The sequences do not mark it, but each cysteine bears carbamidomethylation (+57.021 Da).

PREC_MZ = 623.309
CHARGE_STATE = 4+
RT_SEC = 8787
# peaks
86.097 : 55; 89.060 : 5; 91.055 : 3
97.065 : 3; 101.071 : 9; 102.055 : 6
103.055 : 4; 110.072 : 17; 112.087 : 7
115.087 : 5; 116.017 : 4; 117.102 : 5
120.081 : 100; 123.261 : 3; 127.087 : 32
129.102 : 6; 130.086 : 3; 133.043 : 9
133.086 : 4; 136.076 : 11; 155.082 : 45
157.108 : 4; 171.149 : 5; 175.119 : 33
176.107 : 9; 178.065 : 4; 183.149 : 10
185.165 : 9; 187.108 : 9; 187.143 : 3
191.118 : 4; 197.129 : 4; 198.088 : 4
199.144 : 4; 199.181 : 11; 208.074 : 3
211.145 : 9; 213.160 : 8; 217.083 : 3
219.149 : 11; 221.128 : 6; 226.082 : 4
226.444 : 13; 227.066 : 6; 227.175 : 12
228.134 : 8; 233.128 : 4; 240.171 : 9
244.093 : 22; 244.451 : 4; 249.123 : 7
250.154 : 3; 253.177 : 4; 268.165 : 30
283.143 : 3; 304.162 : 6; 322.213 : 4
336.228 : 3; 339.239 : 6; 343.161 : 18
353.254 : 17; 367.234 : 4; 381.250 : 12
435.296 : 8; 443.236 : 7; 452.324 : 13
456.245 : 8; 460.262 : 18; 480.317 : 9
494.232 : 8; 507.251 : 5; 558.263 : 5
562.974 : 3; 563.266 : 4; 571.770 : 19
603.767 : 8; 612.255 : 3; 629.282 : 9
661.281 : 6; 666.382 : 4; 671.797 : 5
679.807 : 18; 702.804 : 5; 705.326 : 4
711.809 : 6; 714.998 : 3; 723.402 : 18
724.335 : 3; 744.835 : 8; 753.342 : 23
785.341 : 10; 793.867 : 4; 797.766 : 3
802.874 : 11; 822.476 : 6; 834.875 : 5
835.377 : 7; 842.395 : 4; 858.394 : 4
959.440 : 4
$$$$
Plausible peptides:
- GPLLVQDVVFTDEM[Oxidation]AHFDRER 0.99
Modified residues: oxidation on M14
Monoisotopic mass: 2489.2009 Da
Cleavages seen: 13 of 20
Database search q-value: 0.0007
Assigned peaks: 86.097 (imm. L/I), 101.071 (imm. Q), 102.055 (imm. E), 110.072 (imm. H), 112.087 (imm. R-17), 120.081 (imm. F), 127.087 (a2), 155.082 (b2), 157.108 (y1-18), 171.149 (int(VV-28)), 175.119 (y1), 183.149 (int(PL-28)), 185.165 (int(LV-28)), 199.144 (int(VV)), 199.181 (int(LL-28)), 211.145 (int(PL)), 213.160 (int(LV)), 217.083 (int(TD)), 221.128 (int(FT-28)), 227.175 (int(LL)), 228.134 (int(VQ)), 240.171 (a3), 244.093 (int(QD)), 249.123 (int(FT)), 250.154 (b3-18), 268.165 (b3), 304.162 (y2), 343.161 (int(VQD)), 353.254 (a4), 381.250 (b4), 443.236 (y3-17), 452.324 (a5), 456.245 (int(LVQD)), 460.262 (y3), 480.317 (b5), 558.263 (y4-17), 571.770 (y9-64^2), 603.767 (y9^2), 629.282 (y10-64^2), 661.281 (y10^2), 666.382 (int(PLLVQD)), 679.807 (y11-64^2), 702.804 (y11-18^2), 705.326 (y5-17), 711.809 (y11^2), 723.402 (b7), 753.342 (y12-64^2), 785.341 (y12^2), 802.874 (y13-64^2), 822.476 (b8), 834.875 (y13^2), 835.377 (y13^2 13C), 842.395 (y6-17)

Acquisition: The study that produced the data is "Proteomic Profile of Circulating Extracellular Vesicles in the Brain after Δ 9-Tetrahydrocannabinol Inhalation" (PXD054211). The sample was obtained from Rattus norvegicus. The study asks whether inhaled delta-9-tetrahydrocannabinol (THC) changes the protein cargo of extracellular vesicles circulating in rat cerebrospinal fluid. Male and female rats received acute (single 1 h session) or chronic (14 days) aerosolized THC or vehicle; CSF from 3 rats of the same sex and treatment was pooled per sample and EVs were analysed by label-free proteomics. Conditions of this sample: strain: Wistar; material: cerebrospinal fluid extracellular vesicles; extract: size-exclusion EV isolation, RIPA lysis, tryptic digest. The protease used was trypsin. Instrument used: Q Exactive HF-X.